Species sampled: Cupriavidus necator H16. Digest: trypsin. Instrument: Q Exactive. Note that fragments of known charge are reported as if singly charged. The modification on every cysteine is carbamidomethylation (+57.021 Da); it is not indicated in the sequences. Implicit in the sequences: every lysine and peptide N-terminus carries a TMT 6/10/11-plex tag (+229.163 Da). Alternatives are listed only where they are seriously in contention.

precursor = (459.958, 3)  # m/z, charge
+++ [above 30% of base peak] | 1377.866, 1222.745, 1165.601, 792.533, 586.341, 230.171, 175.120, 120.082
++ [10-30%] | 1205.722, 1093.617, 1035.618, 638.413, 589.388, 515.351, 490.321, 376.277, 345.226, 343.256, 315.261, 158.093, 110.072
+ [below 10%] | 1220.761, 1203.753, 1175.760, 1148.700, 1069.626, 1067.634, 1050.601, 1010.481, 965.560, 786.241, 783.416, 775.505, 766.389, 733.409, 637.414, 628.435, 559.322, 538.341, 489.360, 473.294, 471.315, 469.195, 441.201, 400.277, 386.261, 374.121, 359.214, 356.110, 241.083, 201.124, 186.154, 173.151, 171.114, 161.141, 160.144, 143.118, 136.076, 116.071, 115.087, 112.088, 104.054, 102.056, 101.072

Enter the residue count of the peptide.
8 residues in total.

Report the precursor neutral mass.
The expression (m/z − 1.00728) × 3 evaluates to 1376.852 Da.

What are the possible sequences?
IGADFLKR - firm

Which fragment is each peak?
175.120: y1 | 792.533: y4 | 1035.618: y7 | 343.256: b1 | 400.277: b2 | 471.315: b3 | 586.341: b4 | 733.409: b5 | 1203.753: b7 | 158.093: y1-NH3 | 515.351: y2-NH3 | 628.435: y3-NH3 | 775.505: y4-NH3 | 315.261: a1 | 1175.760: a7 | 1377.866: parent | 112.088: R-NH3 immonium | 120.082: F immonium | 230.171: tag ion